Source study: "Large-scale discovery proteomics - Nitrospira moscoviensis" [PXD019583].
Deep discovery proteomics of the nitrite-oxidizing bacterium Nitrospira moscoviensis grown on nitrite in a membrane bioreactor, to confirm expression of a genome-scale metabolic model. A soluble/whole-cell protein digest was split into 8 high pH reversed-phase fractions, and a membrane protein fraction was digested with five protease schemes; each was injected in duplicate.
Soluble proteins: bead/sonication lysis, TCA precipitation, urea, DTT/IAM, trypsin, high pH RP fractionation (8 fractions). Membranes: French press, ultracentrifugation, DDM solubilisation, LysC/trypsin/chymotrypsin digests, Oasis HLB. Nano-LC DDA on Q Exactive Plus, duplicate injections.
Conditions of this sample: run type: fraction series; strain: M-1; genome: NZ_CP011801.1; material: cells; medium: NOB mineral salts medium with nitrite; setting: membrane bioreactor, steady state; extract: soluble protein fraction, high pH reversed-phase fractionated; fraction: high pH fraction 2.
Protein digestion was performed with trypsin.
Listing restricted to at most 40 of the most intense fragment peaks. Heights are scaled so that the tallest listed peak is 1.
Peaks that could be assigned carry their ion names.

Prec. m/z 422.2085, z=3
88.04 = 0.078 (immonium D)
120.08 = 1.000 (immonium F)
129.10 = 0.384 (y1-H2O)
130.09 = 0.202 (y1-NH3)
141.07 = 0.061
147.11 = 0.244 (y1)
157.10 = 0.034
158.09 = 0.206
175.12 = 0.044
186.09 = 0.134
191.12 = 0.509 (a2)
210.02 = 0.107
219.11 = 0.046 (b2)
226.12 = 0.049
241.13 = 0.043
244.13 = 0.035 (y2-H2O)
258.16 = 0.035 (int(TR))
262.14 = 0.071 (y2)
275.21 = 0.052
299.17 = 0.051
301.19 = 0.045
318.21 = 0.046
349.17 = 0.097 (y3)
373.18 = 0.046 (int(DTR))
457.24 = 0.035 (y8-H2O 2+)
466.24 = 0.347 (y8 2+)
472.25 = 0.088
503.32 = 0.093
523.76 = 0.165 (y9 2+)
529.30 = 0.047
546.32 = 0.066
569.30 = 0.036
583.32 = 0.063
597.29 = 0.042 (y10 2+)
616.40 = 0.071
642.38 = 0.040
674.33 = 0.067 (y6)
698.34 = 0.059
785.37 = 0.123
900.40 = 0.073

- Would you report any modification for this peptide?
  No, there is none to report.

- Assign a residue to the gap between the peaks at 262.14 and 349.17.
  The difference is 87.03, which corresponds to serine (S), residue mass 87.03.

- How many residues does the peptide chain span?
  Length: 11 residues.

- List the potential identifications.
  AFDTRPVESDK - secure, 99%

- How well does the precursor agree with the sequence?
  The theoretical value, m/z 422.2105, yields a relative error of -4.6 ppm.

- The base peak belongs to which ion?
  It is immonium F at m/z 120.08: the immonium ion of phenylalanine.

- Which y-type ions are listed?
  y1, y2, y3, y6, y8, y9 and y10.